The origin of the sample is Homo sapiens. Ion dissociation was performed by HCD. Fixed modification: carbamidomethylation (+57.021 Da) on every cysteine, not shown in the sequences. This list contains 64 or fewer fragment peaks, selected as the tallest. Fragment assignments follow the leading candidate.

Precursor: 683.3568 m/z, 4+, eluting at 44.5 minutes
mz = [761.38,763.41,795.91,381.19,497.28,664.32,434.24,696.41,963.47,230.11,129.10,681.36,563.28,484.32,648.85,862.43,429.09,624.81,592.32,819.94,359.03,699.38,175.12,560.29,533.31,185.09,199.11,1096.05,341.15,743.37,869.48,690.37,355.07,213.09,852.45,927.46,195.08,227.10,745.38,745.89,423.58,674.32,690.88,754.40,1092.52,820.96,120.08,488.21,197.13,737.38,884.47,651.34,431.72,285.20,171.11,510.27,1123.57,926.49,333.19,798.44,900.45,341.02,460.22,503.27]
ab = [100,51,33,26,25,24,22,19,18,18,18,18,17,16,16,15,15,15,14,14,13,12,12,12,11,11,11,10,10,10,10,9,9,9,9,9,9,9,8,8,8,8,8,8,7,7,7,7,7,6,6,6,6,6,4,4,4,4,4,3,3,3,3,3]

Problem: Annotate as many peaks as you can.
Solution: y1 = 175.12, y3 = 333.19, y4 = 434.24, y5 = 563.28, y6 = 664.32, y7 = 761.38, y7^2+ = 381.19, y8 = 862.43, y8^2+ = 431.72, y9 = 963.47, y10 = 1092.52, y20^3+ = 745.38, b2 = 285.20, b4 = 497.28, b6 = 696.41, b10^2+ = 592.32, b11^2+ = 648.85, b12^2+ = 699.38, b13^2+ = 763.41, b14^2+ = 819.94, b15^2+ = 884.47, y7-18 = 743.37, b9-17^2+ = 510.27, b12-18^2+ = 690.37, b13-18^2+ = 754.40, b16-17^2+ = 926.49, int TP-28 = 171.11, int PD-28 = 185.09, int TP = 199.11, int PD = 213.09, int PE = 227.10, int TQ = 230.11, int PEN = 341.15, int PENF = 488.21, imm F = 120.08

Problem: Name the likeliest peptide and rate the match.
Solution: RKPDAKPENFITQIETTPTETASR
How sure: very strong, 99%
Runners-up: -